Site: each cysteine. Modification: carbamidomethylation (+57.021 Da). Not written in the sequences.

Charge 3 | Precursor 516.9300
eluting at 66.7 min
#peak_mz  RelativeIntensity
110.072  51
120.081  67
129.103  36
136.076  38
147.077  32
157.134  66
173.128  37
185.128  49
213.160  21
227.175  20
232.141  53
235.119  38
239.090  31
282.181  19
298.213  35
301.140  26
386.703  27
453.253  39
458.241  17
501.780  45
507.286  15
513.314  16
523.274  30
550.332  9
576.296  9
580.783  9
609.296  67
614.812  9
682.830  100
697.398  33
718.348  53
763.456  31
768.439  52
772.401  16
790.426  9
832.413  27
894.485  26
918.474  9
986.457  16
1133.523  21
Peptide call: LAFGDNSEVIRDGR
Certainty: 0.90
Precursor error: -0.7 ppm
Matched intensity: 42%
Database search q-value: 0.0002
Explained peaks: 120.08: immonium F | 157.13: a2 | 185.13: b2 | 213.16: int(VI) | 232.14: y2 | 523.27: y9(2+) | 580.78: y10(2+) | 609.30: y11(2+) | 682.83: y12(2+) | 697.40: y6-H2O | 718.35: y13(2+)

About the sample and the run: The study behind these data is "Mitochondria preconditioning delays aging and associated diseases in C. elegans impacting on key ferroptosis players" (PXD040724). This one is from Caenorhabditis elegans. Sample details: material: whole worms; extract: tryptic digest of worm lysate. Protease: trypsin. Acquisition instrument: Q Exactive.